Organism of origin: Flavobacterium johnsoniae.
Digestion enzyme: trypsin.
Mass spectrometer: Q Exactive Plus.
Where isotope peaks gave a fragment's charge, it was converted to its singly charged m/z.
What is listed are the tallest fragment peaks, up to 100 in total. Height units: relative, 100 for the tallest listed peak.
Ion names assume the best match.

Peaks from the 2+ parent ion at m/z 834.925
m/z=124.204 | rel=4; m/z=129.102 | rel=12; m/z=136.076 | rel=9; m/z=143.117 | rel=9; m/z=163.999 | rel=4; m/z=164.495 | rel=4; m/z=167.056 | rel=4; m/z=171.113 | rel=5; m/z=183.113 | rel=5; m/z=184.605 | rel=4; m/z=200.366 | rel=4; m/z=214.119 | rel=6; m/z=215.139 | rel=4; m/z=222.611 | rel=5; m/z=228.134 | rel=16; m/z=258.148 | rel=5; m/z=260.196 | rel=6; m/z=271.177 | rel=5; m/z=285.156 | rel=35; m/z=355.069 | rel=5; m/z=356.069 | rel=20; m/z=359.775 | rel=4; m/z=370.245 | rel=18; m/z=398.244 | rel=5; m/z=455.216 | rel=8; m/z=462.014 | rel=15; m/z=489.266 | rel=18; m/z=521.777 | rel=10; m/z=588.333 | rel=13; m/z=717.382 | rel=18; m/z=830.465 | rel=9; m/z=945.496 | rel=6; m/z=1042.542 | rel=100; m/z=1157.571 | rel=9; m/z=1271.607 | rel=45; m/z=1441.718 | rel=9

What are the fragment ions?
489.27 [y4], 588.33 [y5], 717.38 [y6], 830.47 [y7], 945.50 [y8], 1042.54 [y9], 521.78 [y9(2+)], 1157.57 [y10], 1271.61 [y11], 1441.72 [y13], 228.13 [b3], 285.16 [b4], 398.24 [b5], 129.10 [y1-H2O], 258.15 [y2-H2O], 370.25 [a5], 143.12 [int(AV-CO)], 171.11 [int(AV)], 214.12 [int(VN)], 455.22 [int(PDIE)]

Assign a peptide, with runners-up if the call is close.
GAVGINDPDIEVNVEK
Match probability: 99%
Could also be: none

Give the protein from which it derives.
Chemotaxis protein MotB (SAMN05444388_11065, A0A1M5SNU0), residues 123 to 138.

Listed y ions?
y4, y5, y6, y7, y8, y9, y10, y11 and y13.